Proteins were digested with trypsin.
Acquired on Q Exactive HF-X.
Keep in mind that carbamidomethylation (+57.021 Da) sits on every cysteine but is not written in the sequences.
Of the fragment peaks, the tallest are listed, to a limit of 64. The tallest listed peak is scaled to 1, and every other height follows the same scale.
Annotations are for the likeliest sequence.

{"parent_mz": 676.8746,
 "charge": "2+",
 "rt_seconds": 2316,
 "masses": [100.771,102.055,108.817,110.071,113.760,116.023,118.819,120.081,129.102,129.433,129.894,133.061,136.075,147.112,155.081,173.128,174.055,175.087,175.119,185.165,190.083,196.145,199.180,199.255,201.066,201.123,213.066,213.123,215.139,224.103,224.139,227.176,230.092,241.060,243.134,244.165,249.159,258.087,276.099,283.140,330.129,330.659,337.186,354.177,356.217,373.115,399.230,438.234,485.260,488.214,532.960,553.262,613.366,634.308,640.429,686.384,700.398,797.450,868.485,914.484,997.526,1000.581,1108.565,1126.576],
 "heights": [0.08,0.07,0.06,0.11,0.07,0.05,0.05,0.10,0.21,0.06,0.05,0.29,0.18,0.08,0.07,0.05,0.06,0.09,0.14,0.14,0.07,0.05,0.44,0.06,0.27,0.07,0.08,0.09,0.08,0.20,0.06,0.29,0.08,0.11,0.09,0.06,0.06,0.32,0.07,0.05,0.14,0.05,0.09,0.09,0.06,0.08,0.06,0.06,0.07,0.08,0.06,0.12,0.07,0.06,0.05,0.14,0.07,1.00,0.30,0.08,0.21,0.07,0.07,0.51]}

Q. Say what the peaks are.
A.
  175.119 y1
  613.366 y5
  700.398 y6
  797.450 y7
  399.230 y7 2+
  868.485 y8
  997.526 y9
  1126.576 y10
  227.176 b2
  356.217 b3
  485.260 b4
  1108.565 y10-H2O
  199.180 a2
  215.139 internal IE-CO
  243.134 internal IE
  330.129 internal EEA
  102.055 imm. E

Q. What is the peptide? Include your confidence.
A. IIEEAPSPLVER
How sure: near certain, 99%

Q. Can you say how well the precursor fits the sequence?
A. Referenced to the computed m/z of 676.8746, the error is -0.1 ppm.

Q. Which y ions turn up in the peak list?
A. y1, y5, y6, y7, y8, y9 and y10.